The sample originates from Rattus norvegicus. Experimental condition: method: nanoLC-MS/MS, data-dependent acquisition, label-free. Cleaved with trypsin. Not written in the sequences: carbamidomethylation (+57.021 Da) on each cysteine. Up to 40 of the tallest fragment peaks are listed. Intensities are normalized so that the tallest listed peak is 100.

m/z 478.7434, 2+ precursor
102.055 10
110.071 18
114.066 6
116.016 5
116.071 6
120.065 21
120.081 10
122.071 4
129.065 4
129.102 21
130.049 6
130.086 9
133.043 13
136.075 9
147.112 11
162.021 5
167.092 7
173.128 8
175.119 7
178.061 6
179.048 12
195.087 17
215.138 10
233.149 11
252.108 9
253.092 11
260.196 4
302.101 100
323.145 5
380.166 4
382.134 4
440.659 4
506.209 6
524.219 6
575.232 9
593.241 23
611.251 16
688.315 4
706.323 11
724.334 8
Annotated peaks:
b8-H2O 593.241
y1 120.065
imm H 110.071
b2 195.087
b8 611.251
b9-H2O 706.323
y2 233.149
y2-H2O 215.138
y1-H2O 102.055
b3 252.108
b9 724.334
a2 167.092
b7 524.219
b7-H2O 506.209
b4 323.145
b5 380.166
Proposed peptides: {"GHGAGGSSILT": "99%"}
Mods: none
Molecular formula: C39H65N13O15
Calculated mass: 955.4723 Da
Error: -0.1 ppm
Explained intensity: 39%
Backbone bonds with an ion: 8 of 10
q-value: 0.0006
Neutral mass: 955.472 Da
Residues the ladder does not order: G1-H2, G6-S7